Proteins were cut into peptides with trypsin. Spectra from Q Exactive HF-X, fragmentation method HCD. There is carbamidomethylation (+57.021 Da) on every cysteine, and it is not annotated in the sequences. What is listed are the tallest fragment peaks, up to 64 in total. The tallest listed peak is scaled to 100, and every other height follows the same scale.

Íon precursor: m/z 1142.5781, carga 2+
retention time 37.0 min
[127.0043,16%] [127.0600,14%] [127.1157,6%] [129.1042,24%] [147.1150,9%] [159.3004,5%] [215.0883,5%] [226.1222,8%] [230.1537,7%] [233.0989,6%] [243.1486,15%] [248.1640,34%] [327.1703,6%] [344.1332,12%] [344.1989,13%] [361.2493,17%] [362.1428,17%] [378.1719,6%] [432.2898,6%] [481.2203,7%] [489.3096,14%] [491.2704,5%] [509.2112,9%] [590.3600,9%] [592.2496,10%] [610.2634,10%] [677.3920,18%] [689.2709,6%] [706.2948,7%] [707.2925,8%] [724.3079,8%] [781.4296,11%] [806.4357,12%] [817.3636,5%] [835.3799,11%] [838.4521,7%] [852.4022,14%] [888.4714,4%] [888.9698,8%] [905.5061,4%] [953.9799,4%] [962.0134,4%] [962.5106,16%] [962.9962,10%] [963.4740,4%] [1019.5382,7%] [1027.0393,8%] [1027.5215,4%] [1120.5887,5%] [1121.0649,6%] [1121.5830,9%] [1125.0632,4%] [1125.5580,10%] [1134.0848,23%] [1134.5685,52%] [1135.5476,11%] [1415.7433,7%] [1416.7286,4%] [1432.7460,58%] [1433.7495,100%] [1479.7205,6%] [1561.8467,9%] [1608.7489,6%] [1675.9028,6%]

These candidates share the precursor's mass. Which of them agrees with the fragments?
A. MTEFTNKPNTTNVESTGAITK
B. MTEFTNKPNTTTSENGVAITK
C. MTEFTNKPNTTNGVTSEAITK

Answer: A

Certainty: 0.99
Peak labels: 1433.75 y14 M+1 | 1432.75 y14 | 248.16 y2 | 129.10 y1-H2O | 677.39 y7 | 361.25 y3 | 362.14 b3 | 243.15 NK internal | 852.40 b7 | 489.31 y5 | 344.20 TNK internal | 806.44 y8 | 344.13 b3-H2O | 835.38 b7-NH3 | 592.25 b5-H2O | 610.26 b5 | 509.21 b4 | 147.12 y1 | 590.36 y6 | 888.97 y17^2+ M+1 | 724.31 b6 | 481.22 a4 | 706.29 b6-H2O | 230.15 y2-H2O | 432.29 y4 | 378.17 TEF internal | 233.10 b2 | 1120.59 y11 | 215.09 b2-H2O | 491.27 FTNK internal | 905.51 y9 | 962.01 y18^2+ | 888.47 y17^2+